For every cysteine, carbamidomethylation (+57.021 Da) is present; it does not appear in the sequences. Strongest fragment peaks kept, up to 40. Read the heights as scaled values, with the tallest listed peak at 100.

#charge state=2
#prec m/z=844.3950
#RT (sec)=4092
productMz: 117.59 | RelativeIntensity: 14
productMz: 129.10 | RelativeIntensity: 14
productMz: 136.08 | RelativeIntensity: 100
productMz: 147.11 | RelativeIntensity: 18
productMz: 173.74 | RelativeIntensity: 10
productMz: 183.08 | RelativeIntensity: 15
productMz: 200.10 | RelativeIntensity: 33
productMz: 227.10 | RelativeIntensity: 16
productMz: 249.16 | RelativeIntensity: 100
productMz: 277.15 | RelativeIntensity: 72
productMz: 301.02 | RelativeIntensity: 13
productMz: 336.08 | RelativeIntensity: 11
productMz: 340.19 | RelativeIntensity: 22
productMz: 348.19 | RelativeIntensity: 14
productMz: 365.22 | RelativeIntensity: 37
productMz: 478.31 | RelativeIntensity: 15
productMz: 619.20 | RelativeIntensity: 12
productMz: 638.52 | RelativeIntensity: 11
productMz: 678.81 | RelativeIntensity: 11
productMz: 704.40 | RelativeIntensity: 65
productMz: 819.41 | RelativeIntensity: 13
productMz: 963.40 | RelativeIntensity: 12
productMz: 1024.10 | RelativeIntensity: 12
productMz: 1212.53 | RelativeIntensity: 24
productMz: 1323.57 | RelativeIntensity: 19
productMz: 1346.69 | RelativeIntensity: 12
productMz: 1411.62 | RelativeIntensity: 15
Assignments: 147.11 y1, 365.22 y3, 478.31 y4, 704.40 y6, 819.41 y7, 1212.53 y10, 1411.62 y12, 277.15 b2, 348.19 b3, 1323.57 b11, 129.10 y1-18, 249.16 a2, 200.10 int(AQ), 227.10 int(PE), 340.19 int(PEI), 136.08 Imm-Y
Possible peptides:
#1 YLAQYDDDPEIAFK | confident
Calculated monoisotopic mass: 1686.7777 Da; Bonds covered: 8 of 13; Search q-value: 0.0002; From protein: Uncharacterized protein (NITMOv2_1002, A0A0K2G9A6); Taxon: Nitrospira moscoviensis; Observed mass: 1686.775 Da

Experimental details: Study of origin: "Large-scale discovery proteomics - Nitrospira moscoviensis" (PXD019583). Origin (species): Nitrospira moscoviensis. Experimental condition: run type: fraction series; strain: M-1; genome: NZ_CP011801.1; material: cells; medium: NOB mineral salts medium with nitrite; setting: membrane bioreactor, steady state; extract: soluble protein fraction, high pH reversed-phase fractionated; fraction: high pH fraction 3. Protease for the digest: trypsin. MS used: Q Exactive.